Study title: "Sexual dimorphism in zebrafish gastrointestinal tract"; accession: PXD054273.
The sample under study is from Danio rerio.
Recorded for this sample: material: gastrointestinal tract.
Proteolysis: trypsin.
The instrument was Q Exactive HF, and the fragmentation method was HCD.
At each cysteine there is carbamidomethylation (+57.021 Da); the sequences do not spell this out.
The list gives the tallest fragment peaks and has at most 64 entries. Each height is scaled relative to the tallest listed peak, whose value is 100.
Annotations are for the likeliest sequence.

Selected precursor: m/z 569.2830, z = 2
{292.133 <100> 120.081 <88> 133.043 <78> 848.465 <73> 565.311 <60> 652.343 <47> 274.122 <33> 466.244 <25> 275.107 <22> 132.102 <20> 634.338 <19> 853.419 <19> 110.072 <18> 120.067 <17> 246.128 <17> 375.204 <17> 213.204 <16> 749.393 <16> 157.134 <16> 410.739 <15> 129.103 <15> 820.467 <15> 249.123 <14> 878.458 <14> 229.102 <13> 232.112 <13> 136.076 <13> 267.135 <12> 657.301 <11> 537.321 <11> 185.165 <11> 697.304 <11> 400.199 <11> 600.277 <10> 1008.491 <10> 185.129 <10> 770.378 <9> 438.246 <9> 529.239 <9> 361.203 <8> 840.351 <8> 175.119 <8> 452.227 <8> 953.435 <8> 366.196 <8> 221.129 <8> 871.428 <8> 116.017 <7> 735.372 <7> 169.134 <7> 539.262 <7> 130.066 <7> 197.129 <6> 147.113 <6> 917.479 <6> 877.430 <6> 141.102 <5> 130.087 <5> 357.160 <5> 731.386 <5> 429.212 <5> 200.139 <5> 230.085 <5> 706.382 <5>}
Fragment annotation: y1 = 120.067; y2 = 267.135; b3 = 400.199; b4 = 529.239; b5 = 600.277; b6 = 657.301; b7 = 770.378; b8 = 871.428; y2-H2O = 249.123; y8-H2O++ = 429.212; b8-H2O = 853.419; Imm-H = 110.072; Imm-F = 120.081; Imm-Y = 136.076
Candidate: VYHEAGLTFT
Confidence in the match: secure
Mods: none; Molecular formula: C53H76N12O16; Calculated monoisotopic mass: 1136.5502 Da; Intensity explained: 22%; Protein: Glutamate dehydrogenase 1, mitochondrial (glud1a, Q6NZ29); Residues: 535-544; Taxon: Danio rerio; Measured neutral mass: 1136.551 Da; Order not shown by the fragments: V1-H3